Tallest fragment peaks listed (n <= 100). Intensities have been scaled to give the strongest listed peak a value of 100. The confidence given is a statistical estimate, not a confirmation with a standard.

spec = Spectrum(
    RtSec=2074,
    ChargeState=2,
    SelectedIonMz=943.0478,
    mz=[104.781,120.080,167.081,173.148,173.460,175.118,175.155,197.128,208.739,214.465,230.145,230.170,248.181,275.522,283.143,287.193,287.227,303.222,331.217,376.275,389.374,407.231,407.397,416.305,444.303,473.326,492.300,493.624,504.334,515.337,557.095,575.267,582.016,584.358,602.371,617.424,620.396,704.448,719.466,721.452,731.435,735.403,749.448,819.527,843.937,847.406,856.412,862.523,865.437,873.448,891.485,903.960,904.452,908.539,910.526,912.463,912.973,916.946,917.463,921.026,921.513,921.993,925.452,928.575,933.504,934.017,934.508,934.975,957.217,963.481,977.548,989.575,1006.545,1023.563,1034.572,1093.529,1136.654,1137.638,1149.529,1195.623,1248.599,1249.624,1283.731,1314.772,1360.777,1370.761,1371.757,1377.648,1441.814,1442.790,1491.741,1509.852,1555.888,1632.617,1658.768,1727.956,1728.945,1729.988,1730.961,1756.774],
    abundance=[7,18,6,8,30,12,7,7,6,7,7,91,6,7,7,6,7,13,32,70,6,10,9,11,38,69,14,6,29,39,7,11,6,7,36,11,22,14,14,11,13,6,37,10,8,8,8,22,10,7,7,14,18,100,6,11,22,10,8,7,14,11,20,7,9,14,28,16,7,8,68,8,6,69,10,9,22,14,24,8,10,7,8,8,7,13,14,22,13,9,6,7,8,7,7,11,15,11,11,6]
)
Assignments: 120.080 imm(F) | 230.170 cleaved tag | 303.222 a1 | 331.217 b1 | 376.275 y1 | 416.305 a2 | 444.303 b2 | 504.334 y2 | 515.337 b3 | 584.358 b4-H2O | 602.371 b4 | 617.424 y3 | 704.448 y4 | 731.435 b5-H2O | 749.448 b5 | 862.523 b6 | 908.539 y6 | 977.548 b7 | 1006.545 y7-NH3 | 1023.563 y7 | 1034.572 b8 | 1136.654 y8 | 1283.731 y9 | 1370.761 y10 | 1371.757 y10 M+1 | 1441.814 y11
Proposed peptides:
* (+229.16)-TLASFLN(+0.98)GFSLQK(+229.16): 0.99
Modified residues: a TMT 6/10/11-plex tag on the N-terminus, deamidation on N7 and a TMT 6/10/11-plex tag on K13 | Elemental formula: C82[13C]8H143N17[15N]2O24 | Precursor error: +2.5 ppm | Bond coverage: 12 of 12 | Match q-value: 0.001 | Precursor neutral mass: 1884.081 Da

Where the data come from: Sample species: Arabidopsis thaliana. The sample: material: seedling. Digestion: trypsin. The mass spectrometer used was Q Exactive, with HCD as the fragmentation method.